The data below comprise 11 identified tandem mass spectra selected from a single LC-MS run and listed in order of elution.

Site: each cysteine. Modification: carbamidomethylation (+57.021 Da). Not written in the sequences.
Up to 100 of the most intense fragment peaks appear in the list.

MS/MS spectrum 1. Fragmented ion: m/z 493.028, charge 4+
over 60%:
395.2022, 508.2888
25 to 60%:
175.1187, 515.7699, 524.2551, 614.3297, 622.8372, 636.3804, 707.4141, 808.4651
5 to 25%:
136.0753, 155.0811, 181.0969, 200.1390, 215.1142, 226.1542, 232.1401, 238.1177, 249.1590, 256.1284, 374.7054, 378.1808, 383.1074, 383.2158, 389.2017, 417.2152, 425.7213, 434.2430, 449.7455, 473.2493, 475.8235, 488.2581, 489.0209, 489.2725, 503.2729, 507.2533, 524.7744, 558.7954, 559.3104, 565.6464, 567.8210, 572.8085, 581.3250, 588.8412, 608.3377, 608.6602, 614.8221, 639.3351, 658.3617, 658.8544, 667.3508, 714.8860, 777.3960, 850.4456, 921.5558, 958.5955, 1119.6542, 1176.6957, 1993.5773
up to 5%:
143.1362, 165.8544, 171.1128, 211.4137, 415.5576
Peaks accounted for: 175.1187 y1, 232.1401 y2, 395.2022 y3, 508.2888 y4, 636.3804 y5, 707.4141 y6, 808.4651 y7, 921.5558 y8, 1119.6542 y10, 1176.6957 y11, 588.8412 y11 2+, 614.3297 y16 3+, 850.4456 b7, 425.7213 b7 2+, 524.7744 b9 2+, 581.3250 b10 2+, 667.3508 b12 2+, 215.1142 y2-NH3, 378.1808 y3-NH3, 639.3351 b5-NH3, 417.2152 b7-NH3 2+, 515.7699 b9-H2O 2+, 572.8085 b10-NH3 2+, 622.8372 b11-H2O 2+, 658.3617 b12-H2O 2+, 658.8544 b12-NH3 2+, 155.0811 internal-GP, 200.1390 internal-AK, 238.1177 internal-GPT-H2O, 256.1284 internal-GPT, 136.0753 Imm-Y
Interpretation: KFSRHHGPTITAKLYGR
Certainty: almost certain

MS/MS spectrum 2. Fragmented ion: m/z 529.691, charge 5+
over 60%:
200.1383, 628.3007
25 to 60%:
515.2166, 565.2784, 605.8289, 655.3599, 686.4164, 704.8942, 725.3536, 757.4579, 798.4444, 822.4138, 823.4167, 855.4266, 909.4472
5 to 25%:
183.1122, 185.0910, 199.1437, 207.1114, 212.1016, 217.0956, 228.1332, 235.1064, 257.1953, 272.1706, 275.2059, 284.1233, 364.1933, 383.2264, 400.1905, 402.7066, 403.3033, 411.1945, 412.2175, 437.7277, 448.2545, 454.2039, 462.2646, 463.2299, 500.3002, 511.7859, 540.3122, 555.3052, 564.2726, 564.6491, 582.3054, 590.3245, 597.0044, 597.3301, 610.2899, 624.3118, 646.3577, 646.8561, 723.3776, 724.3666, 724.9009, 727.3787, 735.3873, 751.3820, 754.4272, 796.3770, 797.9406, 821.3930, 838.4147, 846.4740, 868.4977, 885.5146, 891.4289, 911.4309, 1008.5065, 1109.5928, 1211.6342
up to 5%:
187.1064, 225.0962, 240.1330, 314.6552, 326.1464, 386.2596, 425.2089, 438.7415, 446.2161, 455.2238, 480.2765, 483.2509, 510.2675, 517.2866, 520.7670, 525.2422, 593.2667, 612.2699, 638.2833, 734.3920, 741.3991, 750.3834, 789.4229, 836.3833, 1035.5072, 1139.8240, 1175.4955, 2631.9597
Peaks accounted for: 275.2059 y2, 403.3033 y3, 686.4164 y6, 757.4579 y7, 885.5146 y8, 511.7859 y9 2+, 1109.5928 y10, 555.3052 y10 2+, 605.8289 y11 2+, 655.3599 y12 2+, 704.8942 y13 2+, 754.4272 y14 2+, 797.9406 y15 2+, 846.4740 y16 2+, 564.6491 y16 3+, 597.0044 y17 3+, 228.1332 b2, 855.4266 b7, 257.1953 y2-H2O, 868.4977 y8-NH3, 646.3577 y12-H2O 2+, 646.8561 y12-NH3 2+, 789.4229 y15-NH3 2+, 723.3776 b6-NH3, 838.4147 b7-NH3, 200.1383 a2, 185.0910 internal-PS, 187.1064 internal-SV, 199.1437 internal-VV, 225.0962 internal-SH, 284.1233 internal-PGE, 326.1464 internal-TSH, 383.2264 internal-PSVV, 400.1905 internal-DRQ, 412.2175 internal-PGEK, 425.2089 internal-VTSH, 454.2039 internal-TSHQ, 480.2765 internal-PPSVV, 515.2166 internal-DRQD, 540.3122 internal-PGEKK, 798.4444 y15 2+ isotope
Interpretation: NILDRQDPPSVVVTSHQAPGEKKK at M+1
Certainty: highly likely

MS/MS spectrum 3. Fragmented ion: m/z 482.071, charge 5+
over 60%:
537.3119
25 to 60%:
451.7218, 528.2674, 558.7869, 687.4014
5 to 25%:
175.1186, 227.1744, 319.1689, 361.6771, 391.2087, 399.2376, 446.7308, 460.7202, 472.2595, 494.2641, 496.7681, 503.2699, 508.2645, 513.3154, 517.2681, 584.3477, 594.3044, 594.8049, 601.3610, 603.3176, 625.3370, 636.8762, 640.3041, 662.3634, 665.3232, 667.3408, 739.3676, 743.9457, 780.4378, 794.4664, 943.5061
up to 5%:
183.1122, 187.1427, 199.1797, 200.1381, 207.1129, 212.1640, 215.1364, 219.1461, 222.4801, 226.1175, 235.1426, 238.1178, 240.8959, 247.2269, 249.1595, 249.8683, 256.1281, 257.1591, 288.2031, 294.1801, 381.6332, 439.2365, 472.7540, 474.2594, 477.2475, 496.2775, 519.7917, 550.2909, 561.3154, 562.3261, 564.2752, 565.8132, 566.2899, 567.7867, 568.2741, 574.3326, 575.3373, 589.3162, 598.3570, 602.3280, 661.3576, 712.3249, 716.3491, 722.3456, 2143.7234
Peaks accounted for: 175.1186 y1, 288.2031 y2, 513.3154 y4, 257.1591 y4 2+, 584.3477 y5, 399.2376 y7 2+, 537.3119 y9 2+, 601.3610 y10 2+, 636.8762 y11 2+, 687.4014 y12 2+, 743.9457 y13 2+, 794.4664 y14 2+, 562.3261 y15 3+, 391.2087 b3, 528.2674 b4, 665.3232 b5, 722.3456 b6, 361.6771 b6 2+, 460.7202 b8 2+, 517.2681 b9 2+, 567.7867 b10 2+, 603.3176 b11 2+, 780.4378 y7-NH3, 943.5061 y8-NH3, 472.2595 y8-NH3 2+, 256.1281 b4-NH3 2+, 451.7218 b8-H2O 2+, 508.2645 b9-H2O 2+, 558.7869 b10-H2O 2+, 594.3044 b11-H2O 2+, 594.8049 b11-NH3 2+, 207.1129 a2, 187.1427 internal-TI-CO, 200.1381 internal-AK, 215.1364 internal-TI, 226.1175 internal-PQ
Interpretation: FSRHHGPTITAKLYGRAPQLR
Certainty: almost certain

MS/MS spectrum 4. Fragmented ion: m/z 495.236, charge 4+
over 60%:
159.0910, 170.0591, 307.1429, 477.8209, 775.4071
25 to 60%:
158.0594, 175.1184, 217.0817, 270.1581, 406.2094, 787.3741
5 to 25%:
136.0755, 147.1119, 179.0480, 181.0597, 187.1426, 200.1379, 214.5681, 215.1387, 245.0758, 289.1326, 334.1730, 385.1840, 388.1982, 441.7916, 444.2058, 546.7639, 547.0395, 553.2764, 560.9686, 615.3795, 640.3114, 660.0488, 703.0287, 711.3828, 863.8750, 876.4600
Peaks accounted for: 147.1119 y1, 307.1429 y2, 406.2094 y3, 553.2764 y4, 640.3114 y5, 787.3741 y6, 289.1326 y2-H2O, 388.1982 y3-H2O, 385.1840 y6-H2O 2+, 334.1730 internal-SFV, 159.0910 Imm-W
Interpretation: WKDESCEKKFSFVCK
Certainty: highly likely

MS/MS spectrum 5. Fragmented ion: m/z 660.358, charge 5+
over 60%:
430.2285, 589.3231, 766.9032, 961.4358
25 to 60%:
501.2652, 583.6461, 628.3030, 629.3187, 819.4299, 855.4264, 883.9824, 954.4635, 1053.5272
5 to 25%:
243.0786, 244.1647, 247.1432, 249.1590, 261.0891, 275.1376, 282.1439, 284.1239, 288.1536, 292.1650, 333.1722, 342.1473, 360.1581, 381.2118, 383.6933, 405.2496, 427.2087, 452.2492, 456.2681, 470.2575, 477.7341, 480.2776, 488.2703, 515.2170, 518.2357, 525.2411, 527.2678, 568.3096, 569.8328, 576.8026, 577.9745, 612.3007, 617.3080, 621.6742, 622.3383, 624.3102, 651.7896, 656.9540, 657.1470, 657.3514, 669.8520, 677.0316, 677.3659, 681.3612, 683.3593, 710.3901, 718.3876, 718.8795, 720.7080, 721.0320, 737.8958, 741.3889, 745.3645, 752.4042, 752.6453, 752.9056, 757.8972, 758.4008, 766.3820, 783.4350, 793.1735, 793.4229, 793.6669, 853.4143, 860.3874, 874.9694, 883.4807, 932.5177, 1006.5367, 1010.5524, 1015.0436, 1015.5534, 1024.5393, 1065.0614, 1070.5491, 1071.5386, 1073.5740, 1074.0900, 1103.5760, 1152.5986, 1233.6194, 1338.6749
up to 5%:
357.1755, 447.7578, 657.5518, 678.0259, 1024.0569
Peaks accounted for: 333.1722 y3, 430.2285 y4, 501.2652 y5, 629.3187 y6, 766.3820 y7, 383.6933 y7 2+, 853.4143 y8, 427.2087 y8 2+, 954.4635 y9, 477.7341 y9 2+, 1053.5272 y10, 527.2678 y10 2+, 1152.5986 y11, 576.8026 y11 2+, 669.8520 y13 2+, 718.3876 y14 2+, 766.9032 y15 2+, 720.7080 y20 3+, 758.4008 y21 3+, 292.1650 b2, 405.2496 b3, 783.4350 b6, 456.2681 b7 2+, 569.8328 b9 2+, 883.4807 b14 2+, 589.3231 b14 3+, 621.6742 b15 3+, 1024.0569 b17 2+, 1073.5740 b18 2+, 612.3007 y6-NH3, 757.8972 y15-H2O 2+, 1071.5386 y20-H2O 2+, 275.1376 b2-NH3, 447.7578 b7-NH3 2+, 874.9694 b14-NH3 2+, 1015.0436 b17-H2O 2+, 1065.0614 b18-NH3 2+, 656.9540 p-NH3 5+, 282.1439 internal-PPS, 284.1239 internal-PGE, 288.1536 internal-VTS, 381.2118 internal-PPSV, 480.2776 internal-PPSVV, 515.2170 internal-DRQD, 568.3096 internal-YLKY, 883.9824 b14 2+ isotope, 1015.5534 b17-H2O 2+ isotope
Interpretation: KYLKYSKNILDRQDPPSVVVTSHQAPGEK
Certainty: almost certain

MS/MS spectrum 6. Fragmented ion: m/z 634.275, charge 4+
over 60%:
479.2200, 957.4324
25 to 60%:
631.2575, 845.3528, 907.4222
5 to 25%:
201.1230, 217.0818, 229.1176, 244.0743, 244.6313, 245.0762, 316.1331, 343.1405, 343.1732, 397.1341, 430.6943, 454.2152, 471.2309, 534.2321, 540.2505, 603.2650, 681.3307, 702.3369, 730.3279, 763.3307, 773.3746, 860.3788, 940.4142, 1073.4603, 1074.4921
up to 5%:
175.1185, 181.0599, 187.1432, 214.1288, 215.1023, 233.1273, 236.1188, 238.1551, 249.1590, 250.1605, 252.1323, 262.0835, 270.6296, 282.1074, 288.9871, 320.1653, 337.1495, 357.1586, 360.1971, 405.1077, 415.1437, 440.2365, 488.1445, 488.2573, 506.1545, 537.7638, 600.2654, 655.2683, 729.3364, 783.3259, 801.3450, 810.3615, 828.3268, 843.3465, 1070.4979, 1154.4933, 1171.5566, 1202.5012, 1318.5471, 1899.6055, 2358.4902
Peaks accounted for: 175.1185 y1, 440.2365 y3, 600.2654 y4, 763.3307 y5, 860.3788 y6, 430.6943 y6 2+, 957.4324 y7, 479.2200 y7 2+, 1171.5566 y9, 214.1288 b2, 343.1732 b3, 471.2309 b4, 236.1188 b4 2+, 631.2575 b5, 316.1331 b5 2+, 730.3279 b6, 845.3528 b7, 1073.4603 b9, 1202.5012 b10, 843.3465 y6-NH3, 357.1586 b6-NH3 2+, 828.3268 b7-NH3, 603.2650 a5, 702.3369 a6, 201.1230 internal-DI-CO, 215.1023 internal-VD, 217.0818 internal-DE-CO, 229.1176 internal-DI, 244.0743 internal-CT-H2O, 245.0762 internal-DE, 262.0835 internal-CT, 405.1077 internal-DEC, 506.1545 internal-DECT, 655.2683 internal-PPYCH, 783.3259 internal-PPYCHQ
Interpretation: RGEQCVDIDECTIPPYCHQR at M+1
Certainty: highly likely

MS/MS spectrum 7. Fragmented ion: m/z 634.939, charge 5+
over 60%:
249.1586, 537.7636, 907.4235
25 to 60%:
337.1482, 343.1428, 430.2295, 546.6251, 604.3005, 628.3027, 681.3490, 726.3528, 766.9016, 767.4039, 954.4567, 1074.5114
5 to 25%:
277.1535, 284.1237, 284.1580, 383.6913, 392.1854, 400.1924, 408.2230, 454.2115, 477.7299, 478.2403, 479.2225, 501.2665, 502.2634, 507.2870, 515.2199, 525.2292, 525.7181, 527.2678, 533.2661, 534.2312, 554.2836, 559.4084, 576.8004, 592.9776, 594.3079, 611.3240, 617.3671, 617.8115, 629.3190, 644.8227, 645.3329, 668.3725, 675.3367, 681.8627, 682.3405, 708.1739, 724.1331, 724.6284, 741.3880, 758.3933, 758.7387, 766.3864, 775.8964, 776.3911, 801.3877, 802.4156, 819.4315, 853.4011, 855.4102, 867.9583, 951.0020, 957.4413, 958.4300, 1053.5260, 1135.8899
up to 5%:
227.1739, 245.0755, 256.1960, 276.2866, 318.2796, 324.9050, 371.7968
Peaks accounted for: 430.2295 y4, 501.2665 y5, 629.3190 y6, 766.3864 y7, 383.6913 y7 2+, 853.4011 y8, 954.4567 y9, 477.7299 y9 2+, 1053.5260 y10, 527.2678 y10 2+, 576.8004 y11 2+, 766.9016 y15 2+, 758.3933 y21 3+, 277.1535 b2, 819.4315 b13 2+, 546.6251 b13 3+, 867.9583 b14 2+, 611.3240 b15 3+, 617.8115 y12-NH3 2+, 951.0020 b16-H2O 2+, 249.1586 a2, 284.1237 internal-PGE, 284.1580 internal-PSV, 400.1924 internal-DRQ, 507.2870 internal-KYSK, 515.2199 internal-DRQD, 767.4039 y15 2+ isotope
Interpretation: YLKYSKNILDRQDPPSVVVTSHQAPGEK at M+1
Certainty: highly likely

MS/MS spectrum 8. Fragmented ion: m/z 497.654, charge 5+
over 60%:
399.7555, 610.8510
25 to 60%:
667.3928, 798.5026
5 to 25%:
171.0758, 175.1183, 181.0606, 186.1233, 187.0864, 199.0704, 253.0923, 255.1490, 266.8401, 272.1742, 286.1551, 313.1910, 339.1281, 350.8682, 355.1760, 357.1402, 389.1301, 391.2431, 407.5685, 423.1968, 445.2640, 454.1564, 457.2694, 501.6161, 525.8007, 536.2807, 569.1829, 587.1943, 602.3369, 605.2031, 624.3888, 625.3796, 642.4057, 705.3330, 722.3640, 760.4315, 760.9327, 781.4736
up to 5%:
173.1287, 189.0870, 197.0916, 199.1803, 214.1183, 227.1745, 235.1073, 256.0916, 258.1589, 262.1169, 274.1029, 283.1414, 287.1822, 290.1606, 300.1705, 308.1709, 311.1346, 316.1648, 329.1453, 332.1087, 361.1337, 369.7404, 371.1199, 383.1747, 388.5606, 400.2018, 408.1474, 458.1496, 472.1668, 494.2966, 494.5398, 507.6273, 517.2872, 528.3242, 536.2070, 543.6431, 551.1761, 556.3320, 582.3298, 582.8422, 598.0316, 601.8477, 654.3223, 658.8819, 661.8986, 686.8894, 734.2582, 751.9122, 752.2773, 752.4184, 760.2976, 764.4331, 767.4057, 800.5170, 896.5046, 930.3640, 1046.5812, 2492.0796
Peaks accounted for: 175.1183 y1, 445.2640 y3, 287.1822 y4 2+, 798.5026 y6, 399.7555 y6 2+, 266.8401 y6 3+, 457.2694 y7 2+, 525.8007 y8 2+, 350.8682 y8 3+, 388.5606 y9 3+, 610.8510 y10 2+, 407.5685 y10 3+, 667.3928 y11 2+, 760.4315 y12 2+, 274.1029 b3, 605.2031 b6, 752.2773 b7, 556.3320 y4-NH3, 781.4736 y6-NH3, 391.2431 y6-NH3 2+, 896.5046 y7-NH3, 517.2872 y8-NH3 2+, 601.8477 y10-H2O 2+, 602.3369 y10-NH3 2+, 658.8819 y11-NH3 2+, 751.9122 y12-NH3 2+, 199.0704 b2-H2O, 256.0916 b3-H2O, 357.1402 b4-H2O, 472.1668 b5-H2O, 587.1943 b6-H2O, 734.2582 b7-H2O, 189.0870 a2, 186.1233 internal-NV-CO, 214.1183 internal-NV, 253.0923 internal-HD, 258.1589 internal-VW-CO, 262.1169 internal-FN, 272.1742 internal-WI-CO, 286.1551 internal-VW, 300.1705 internal-WI, 308.1709 internal-GLH, 332.1087 internal-TDD, 361.1337 internal-SGTD, 389.1301 internal-GTDD, 423.1968 internal-GLHD, 624.3888 internal-PKKNR, 752.4184 y12-NH3 2+ isotope, 760.9327 y12 2+ isotope
Interpretation: ESGTDDFNVWIGLHDPKKNRR
Certainty: almost certain

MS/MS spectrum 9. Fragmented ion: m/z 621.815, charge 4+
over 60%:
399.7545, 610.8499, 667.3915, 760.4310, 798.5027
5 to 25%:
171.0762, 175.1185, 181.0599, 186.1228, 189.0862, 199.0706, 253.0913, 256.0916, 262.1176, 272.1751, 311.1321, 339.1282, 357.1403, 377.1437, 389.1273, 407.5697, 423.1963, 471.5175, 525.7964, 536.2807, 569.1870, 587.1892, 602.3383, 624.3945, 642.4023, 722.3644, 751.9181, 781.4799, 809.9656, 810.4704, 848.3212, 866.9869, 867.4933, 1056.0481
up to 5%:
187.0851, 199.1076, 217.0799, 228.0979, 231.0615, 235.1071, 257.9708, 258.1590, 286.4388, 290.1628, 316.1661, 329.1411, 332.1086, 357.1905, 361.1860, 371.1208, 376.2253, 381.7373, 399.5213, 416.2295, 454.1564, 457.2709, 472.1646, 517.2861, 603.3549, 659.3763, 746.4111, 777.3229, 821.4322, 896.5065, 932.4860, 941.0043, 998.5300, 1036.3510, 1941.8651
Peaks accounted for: 175.1185 y1, 798.5027 y6, 399.7545 y6 2+, 457.2709 y7 2+, 525.7964 y8 2+, 610.8499 y10 2+, 407.5697 y10 3+, 667.3915 y11 2+, 760.4310 y12 2+, 809.9656 y13 2+, 866.9869 y14 2+, 217.0799 b2, 781.4799 y6-NH3, 896.5065 y7-NH3, 517.2861 y8-NH3 2+, 602.3383 y10-NH3 2+, 751.9181 y12-NH3 2+, 199.0706 b2-H2O, 256.0916 b3-H2O, 357.1403 b4-H2O, 472.1646 b5-H2O, 587.1892 b6-H2O, 189.0862 a2, 231.0615 internal-DD, 253.0913 internal-HD, 262.1176 internal-FN, 332.1086 internal-TDD, 357.1905 internal-WIG, 361.1860 internal-FNV, 377.1437 internal-DFN, 389.1273 internal-GTDD, 423.1963 internal-GLHD, 624.3945 internal-PKKNR, 810.4704 y13 2+ isotope, 867.4933 y14 2+ isotope
Interpretation: ESGTDDFNVWIGLHDPKKNRR
Certainty: almost certain

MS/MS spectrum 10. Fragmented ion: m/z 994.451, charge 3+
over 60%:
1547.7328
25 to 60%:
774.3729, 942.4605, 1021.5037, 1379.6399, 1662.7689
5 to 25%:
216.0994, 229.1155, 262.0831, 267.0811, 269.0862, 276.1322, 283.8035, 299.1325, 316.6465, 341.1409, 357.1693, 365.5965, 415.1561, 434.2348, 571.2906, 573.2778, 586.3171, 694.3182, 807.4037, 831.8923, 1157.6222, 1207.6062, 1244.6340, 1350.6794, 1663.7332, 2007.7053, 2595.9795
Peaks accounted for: 434.2348 y4, 571.2906 y5, 1021.5037 y9, 1207.6062 y11, 1379.6399 y13, 1547.7328 y15, 774.3729 y15 2+, 1662.7689 y16, 831.8923 y16 2+, 415.1561 b4, 269.0862 b3-NH3, 216.0994 internal-TN, 276.1322 internal-FQ
Interpretation: NGNELSDFQTNVDPAGDSVSYSIHSTAR
Certainty: highly likely

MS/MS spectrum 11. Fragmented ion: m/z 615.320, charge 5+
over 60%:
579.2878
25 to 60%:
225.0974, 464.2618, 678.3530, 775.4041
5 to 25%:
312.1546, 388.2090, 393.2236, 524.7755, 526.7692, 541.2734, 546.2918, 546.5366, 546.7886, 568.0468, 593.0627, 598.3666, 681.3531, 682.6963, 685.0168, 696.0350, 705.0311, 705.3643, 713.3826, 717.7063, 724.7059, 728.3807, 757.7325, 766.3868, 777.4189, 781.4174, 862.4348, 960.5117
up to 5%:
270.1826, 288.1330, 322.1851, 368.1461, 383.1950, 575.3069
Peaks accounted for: 322.1851 y2, 393.2236 y3, 464.2618 y4, 579.2878 y5, 678.3530 y6, 775.4041 y7, 388.2090 y7 2+, 862.4348 y8, 225.0974 b2, 526.7692 b8 2+, 705.0311 b16 3+, 766.3868 b18 3+, 312.1546 internal-PVD, 705.3643 b16 3+ isotope
Interpretation: SHKWDRELISERWKNFPSPVDAAFR at M+1
Certainty: highly likely

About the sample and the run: The sample was taken from Homo sapiens. Experimental condition: material: urine; method: MStern blot, Q Exactive, 75 min gradient, DDA. Digest: trypsin. The method of fragmentation was HCD.